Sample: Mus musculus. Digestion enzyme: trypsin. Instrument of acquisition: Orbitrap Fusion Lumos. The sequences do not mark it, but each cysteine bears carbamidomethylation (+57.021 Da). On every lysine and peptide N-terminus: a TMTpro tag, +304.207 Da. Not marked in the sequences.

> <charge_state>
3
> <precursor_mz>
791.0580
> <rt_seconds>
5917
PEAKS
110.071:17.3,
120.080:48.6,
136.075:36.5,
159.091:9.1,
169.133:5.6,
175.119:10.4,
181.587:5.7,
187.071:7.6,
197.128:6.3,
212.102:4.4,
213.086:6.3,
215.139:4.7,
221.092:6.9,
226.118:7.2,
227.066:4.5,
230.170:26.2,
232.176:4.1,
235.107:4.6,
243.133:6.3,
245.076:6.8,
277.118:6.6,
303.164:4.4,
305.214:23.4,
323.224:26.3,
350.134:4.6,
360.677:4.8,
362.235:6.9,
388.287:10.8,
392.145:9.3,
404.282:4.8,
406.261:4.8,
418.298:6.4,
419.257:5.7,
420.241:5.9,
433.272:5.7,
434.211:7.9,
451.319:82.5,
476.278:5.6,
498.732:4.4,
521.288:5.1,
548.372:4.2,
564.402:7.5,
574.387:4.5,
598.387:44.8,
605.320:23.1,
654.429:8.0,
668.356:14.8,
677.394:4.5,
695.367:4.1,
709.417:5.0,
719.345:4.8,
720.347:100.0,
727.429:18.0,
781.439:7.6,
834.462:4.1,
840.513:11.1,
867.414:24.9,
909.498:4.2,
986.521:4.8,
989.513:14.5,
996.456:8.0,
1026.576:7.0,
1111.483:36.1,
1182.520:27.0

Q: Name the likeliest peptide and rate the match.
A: GGGEDFEDAYGELEFK
Chance of being right: 0.99
Alternative assignments: n/a

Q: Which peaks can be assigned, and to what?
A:
120.080 F immonium
136.075 Y immonium
187.071 GE internal
215.139 EL-CO internal
221.092 YG internal
227.066 ED-H2O internal
235.107 AY internal
243.133 EL internal
245.076 ED internal
277.118 FE internal
305.214 intact tag
350.134 DAY internal
362.235 b1
392.145 EDF internal
419.257 b2
451.319 y1
476.278 b3
598.387 y2
605.320 b4
709.417 y3-H2O
720.347 b5
727.429 y3
840.513 y4
867.414 b6
996.456 b7
1026.576 y6
1111.483 b8
1182.520 b9